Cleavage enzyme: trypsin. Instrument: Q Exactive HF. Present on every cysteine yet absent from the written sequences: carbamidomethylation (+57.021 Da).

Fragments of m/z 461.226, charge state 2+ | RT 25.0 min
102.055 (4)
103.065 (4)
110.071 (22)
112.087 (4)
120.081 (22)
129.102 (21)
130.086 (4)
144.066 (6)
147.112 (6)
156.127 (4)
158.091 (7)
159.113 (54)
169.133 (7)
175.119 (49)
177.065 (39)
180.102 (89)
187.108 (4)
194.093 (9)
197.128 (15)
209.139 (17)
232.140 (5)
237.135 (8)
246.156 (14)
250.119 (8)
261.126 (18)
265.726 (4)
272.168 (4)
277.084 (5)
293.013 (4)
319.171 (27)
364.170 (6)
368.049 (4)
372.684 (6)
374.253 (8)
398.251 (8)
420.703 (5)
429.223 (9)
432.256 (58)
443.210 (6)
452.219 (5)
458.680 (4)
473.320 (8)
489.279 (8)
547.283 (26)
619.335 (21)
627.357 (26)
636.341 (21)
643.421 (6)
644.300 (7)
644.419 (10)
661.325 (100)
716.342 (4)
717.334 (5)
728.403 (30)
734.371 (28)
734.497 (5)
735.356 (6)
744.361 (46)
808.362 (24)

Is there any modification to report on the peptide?
Yes. Modification(s): oxidation on M2.

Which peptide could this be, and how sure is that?
IM[+15.9949]NDLSGR
Est. probability: 99%
Other possibilities: nothing close

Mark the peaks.
- y6, 661.325
- y4, 432.256
- y1, 175.119
- y7-CH4SO, 744.361
- y3, 319.171
- y5, 547.283
- y7, 808.362
- b2, 261.126
- b2-CH4SO, 197.128
- prec-CH4SO²⁺, 429.223
- y1-NH3, 158.091
- y6-NH3, 644.300
- y2, 232.140
- prec-H2O²⁺, 452.219
- R-NH3 immonium, 112.087